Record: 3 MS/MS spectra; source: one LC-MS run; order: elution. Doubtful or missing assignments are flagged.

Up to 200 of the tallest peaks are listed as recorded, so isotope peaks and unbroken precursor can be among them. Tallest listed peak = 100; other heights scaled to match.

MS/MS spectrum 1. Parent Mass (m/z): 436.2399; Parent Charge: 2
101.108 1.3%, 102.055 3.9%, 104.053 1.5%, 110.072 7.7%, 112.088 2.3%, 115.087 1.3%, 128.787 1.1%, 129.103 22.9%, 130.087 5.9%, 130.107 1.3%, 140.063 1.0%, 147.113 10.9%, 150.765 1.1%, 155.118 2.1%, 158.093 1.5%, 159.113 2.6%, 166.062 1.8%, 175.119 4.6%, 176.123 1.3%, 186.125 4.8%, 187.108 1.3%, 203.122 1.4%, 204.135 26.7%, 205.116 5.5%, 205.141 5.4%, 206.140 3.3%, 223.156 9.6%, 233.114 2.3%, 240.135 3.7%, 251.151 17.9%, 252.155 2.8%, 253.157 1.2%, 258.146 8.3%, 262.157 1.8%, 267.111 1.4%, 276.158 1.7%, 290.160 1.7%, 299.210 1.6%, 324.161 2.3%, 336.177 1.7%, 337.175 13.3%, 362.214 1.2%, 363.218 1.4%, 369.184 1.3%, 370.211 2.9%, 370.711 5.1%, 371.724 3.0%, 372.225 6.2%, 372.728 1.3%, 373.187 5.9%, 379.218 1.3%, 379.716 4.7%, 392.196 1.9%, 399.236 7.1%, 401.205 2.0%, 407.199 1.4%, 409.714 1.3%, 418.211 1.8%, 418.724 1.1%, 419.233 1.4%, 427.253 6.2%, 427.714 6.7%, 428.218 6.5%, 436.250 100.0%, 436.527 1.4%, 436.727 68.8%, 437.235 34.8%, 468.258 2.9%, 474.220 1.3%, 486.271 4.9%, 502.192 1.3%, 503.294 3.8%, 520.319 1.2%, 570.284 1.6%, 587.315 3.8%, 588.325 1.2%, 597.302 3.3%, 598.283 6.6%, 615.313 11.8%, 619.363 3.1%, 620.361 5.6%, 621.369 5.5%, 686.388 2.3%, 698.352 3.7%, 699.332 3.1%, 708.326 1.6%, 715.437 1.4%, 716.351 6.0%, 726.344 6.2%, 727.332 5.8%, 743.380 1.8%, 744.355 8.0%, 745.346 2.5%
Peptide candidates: unassigned

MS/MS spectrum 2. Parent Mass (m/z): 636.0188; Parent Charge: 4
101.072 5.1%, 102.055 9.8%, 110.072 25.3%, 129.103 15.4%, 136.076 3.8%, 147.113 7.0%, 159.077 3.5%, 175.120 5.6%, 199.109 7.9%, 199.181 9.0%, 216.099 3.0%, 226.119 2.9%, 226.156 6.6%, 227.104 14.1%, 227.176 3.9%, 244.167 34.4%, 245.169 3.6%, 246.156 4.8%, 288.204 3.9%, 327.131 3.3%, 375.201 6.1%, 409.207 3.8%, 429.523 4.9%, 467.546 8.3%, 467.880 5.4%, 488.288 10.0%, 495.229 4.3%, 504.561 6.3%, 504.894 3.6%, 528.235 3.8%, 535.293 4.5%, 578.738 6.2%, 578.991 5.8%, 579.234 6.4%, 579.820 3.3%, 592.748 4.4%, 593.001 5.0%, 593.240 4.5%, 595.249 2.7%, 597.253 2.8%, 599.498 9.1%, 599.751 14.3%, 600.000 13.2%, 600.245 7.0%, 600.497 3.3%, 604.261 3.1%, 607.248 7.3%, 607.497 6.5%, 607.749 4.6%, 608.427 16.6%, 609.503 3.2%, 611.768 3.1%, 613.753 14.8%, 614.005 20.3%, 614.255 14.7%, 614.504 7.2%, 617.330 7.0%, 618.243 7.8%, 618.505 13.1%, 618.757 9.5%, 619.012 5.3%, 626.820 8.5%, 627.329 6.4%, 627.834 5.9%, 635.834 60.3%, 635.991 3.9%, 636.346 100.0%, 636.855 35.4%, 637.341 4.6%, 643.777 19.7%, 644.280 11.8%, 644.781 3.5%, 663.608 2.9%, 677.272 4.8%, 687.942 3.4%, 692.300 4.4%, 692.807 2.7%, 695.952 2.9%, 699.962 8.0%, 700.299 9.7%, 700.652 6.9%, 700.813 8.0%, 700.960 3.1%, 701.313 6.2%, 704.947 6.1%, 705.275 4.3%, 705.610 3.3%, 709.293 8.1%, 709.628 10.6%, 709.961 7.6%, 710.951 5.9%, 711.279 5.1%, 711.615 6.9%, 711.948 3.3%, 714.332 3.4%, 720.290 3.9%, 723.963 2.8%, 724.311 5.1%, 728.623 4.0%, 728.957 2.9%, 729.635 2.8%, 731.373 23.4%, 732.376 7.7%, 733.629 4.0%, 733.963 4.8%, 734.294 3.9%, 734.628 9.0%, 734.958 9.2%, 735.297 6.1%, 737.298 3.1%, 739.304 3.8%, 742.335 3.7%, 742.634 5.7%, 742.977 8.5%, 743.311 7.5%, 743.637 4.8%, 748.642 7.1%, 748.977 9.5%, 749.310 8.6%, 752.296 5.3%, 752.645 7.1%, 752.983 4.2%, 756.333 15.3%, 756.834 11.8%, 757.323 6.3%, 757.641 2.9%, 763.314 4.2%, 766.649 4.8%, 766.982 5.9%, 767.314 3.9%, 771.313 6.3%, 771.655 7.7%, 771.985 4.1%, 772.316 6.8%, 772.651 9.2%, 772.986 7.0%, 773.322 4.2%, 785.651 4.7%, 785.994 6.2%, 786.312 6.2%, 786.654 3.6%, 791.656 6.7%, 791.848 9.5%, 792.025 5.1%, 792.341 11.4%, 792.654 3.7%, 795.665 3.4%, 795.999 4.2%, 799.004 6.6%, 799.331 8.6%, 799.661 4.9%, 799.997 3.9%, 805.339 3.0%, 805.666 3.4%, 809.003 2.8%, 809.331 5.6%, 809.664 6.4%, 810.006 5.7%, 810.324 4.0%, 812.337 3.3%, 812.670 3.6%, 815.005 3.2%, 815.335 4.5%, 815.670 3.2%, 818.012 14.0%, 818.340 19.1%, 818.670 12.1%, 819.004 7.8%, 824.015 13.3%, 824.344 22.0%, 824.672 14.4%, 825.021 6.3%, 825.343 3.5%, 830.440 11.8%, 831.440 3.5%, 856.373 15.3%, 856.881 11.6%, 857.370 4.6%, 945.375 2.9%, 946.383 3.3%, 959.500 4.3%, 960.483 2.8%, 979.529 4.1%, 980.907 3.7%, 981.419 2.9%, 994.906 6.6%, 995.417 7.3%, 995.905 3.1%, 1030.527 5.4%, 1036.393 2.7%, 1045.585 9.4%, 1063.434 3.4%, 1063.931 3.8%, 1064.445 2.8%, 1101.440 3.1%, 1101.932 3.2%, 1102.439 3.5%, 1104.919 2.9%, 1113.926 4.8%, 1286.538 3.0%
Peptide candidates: no peptide assigned

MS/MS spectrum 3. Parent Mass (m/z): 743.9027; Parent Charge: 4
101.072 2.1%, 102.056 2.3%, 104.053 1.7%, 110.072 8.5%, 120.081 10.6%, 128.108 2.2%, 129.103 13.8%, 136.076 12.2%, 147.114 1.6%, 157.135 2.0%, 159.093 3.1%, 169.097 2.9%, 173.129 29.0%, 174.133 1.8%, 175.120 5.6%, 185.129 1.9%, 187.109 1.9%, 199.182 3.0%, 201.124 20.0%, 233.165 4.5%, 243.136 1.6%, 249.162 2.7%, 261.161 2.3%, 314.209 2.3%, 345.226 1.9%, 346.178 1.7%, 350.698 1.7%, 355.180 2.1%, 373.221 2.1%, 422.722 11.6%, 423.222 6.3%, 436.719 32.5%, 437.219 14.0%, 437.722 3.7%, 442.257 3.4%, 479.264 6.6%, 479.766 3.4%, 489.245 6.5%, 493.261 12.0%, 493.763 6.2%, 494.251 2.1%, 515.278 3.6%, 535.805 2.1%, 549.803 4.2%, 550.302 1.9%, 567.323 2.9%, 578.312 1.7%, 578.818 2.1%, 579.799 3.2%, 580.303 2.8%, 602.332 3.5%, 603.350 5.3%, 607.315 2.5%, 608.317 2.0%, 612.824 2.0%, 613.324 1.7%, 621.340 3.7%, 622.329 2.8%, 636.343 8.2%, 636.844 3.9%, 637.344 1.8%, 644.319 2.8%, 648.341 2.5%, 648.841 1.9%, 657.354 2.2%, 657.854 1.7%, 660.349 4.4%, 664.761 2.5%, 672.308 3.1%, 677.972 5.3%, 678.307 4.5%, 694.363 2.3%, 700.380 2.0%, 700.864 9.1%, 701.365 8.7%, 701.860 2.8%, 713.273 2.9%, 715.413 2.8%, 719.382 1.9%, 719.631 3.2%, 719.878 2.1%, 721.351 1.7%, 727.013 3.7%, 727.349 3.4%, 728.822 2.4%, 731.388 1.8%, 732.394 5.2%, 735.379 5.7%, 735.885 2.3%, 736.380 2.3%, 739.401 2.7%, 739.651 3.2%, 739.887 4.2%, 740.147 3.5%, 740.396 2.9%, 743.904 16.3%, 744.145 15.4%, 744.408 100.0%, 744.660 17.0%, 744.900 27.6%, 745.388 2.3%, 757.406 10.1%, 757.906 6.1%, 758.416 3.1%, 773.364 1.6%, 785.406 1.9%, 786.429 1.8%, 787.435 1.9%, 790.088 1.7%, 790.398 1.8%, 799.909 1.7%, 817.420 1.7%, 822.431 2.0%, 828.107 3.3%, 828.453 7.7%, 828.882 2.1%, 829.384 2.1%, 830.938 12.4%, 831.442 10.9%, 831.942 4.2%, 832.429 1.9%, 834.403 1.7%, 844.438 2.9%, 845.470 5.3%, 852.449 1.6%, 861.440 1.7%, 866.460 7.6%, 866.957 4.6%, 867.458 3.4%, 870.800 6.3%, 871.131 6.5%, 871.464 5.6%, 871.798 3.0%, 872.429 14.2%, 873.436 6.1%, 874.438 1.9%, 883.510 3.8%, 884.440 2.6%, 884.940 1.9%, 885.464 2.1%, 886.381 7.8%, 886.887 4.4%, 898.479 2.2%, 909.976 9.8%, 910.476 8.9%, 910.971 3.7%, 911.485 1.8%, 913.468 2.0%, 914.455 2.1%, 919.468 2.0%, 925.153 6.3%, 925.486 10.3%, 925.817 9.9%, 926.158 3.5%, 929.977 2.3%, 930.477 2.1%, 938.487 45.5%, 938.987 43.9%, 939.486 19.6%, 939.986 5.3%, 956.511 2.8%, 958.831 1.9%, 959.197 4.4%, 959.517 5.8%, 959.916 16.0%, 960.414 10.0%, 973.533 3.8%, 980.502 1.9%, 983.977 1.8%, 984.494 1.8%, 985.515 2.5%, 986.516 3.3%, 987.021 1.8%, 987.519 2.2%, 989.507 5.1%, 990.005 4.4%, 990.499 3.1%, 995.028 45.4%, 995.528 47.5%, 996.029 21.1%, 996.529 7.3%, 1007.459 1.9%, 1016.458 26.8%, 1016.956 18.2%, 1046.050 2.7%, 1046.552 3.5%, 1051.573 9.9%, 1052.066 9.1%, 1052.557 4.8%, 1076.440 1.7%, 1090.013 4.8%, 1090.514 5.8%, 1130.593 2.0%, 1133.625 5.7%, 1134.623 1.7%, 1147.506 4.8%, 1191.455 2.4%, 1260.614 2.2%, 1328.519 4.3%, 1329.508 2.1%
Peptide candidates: not identified

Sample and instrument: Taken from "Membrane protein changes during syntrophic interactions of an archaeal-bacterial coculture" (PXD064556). Organisms in this study: Nitratidesulfovibrio vulgaris str. Hildenborough and Methanococcus maripaludis S2. Experimental condition: material: whole cells; medium: CCMA medium, anaerobic, 37 °C; time: stationary phase. Digestion was done with trypsin. Fragmentation: HCD; instrument: Orbitrap Exploris 480.